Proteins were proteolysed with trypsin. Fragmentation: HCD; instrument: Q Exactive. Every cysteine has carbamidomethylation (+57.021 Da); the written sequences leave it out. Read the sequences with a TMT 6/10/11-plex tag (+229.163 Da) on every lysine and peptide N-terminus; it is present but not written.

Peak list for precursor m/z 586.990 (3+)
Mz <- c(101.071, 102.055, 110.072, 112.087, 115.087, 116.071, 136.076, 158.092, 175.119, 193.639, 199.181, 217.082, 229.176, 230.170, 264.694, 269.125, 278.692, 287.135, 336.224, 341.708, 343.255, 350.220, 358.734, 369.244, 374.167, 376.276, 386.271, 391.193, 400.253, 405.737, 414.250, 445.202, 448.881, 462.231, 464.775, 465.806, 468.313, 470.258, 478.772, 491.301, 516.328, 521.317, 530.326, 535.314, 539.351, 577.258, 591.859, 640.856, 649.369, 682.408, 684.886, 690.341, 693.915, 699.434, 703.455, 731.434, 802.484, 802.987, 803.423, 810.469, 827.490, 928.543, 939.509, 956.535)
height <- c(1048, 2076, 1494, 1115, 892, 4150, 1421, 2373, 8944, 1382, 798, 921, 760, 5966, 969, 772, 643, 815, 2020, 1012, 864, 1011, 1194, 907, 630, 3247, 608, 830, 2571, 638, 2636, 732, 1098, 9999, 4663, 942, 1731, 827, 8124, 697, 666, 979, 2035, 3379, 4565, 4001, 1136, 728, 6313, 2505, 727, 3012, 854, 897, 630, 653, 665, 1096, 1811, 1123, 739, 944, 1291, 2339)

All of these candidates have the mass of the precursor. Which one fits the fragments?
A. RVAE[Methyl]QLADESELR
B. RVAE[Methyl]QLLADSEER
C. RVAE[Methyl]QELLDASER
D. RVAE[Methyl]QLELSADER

The answer is C, RVAE[Methyl]QELLDASER.

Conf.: 0.90
Ions assigned: {"immonium Q": 101.071, "immonium E": 102.055, "immonium R-NH3": 112.087, "y1-NH3": 158.092, "y1": 175.119, "b1^2+": 193.639, "SE internal": 217.082, "cleaved tag": 230.170, "b3^2+": 278.692, "y2-NH3": 287.135, "b4-NH3^2+": 341.708, "b4^2+": 350.220, "y3-NH3": 374.167, "b1": 386.271, "y3": 391.193, "b5-NH3^2+": 405.737, "b5^2+": 414.250, "y4-NH3": 445.202, "y4": 462.231, "b2-NH3": 468.313, "b6-NH3^2+": 470.258, "b6^2+": 478.772, "b7^2+": 535.314, "b3-NH3": 539.351, "y5": 577.258, "b8^2+": 591.859, "b9-NH3^2+": 640.856, "b9^2+": 649.369, "b4-NH3": 682.408, "b10^2+": 684.886, "y6": 690.341, "b4": 699.434, "y7": 803.423, "b5-NH3": 810.469, "b5": 827.490, "a6": 928.543, "b6-NH3": 939.509, "b6": 956.535}